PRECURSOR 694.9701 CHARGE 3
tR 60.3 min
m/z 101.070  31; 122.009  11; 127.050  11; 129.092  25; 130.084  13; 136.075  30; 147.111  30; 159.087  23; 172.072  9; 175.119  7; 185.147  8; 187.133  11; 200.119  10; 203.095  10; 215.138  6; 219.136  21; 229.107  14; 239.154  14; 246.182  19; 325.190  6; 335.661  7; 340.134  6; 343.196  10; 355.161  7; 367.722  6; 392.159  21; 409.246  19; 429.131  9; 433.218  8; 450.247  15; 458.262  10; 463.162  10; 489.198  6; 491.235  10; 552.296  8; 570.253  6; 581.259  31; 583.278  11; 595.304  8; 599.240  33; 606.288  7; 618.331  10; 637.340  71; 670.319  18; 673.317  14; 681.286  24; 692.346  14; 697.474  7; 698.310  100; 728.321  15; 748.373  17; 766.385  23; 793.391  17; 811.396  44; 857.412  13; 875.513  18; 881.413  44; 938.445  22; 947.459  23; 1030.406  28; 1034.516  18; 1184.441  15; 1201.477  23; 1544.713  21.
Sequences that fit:
1. QAHLC(mmts)VLAGNC(mmts)DEPMYVK (99%)
Mods: methylthio (MMTS) blocking on C5 and methylthio (MMTS) blocking on C11 | Molecular formula: C87H139N23O26S5 | Calculated mass: 2081.8865 Da | Precursor error: +0.9 ppm | Explained intensity: 55% | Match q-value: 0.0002 | Precursor neutral mass: 2081.888 Da | Order taken from the database: Q1-L4, G9-N10, P14-M15
Assignments:
698.31 b6
637.34 y5
811.40 b7
881.41 y7
599.24 b5
101.07 a1
136.08 imm(Y)
147.11 y1
1030.41 y8
681.29 b6-NH3
766.39 y6
1201.48 y10
409.25 y3
246.18 y2
670.32 a6
748.37 y6-H2O
793.39 b7-H2O
1184.44 y10-NH3
450.25 b4
130.08 y1-NH3
491.24 int PMYV
172.07 int GN
433.22 b4-NH3

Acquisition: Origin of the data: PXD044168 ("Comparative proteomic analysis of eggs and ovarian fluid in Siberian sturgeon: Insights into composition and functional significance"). Sample from Acipenser baerii. Cleaved with trypsin. Data acquired on Orbitrap Exploris 480.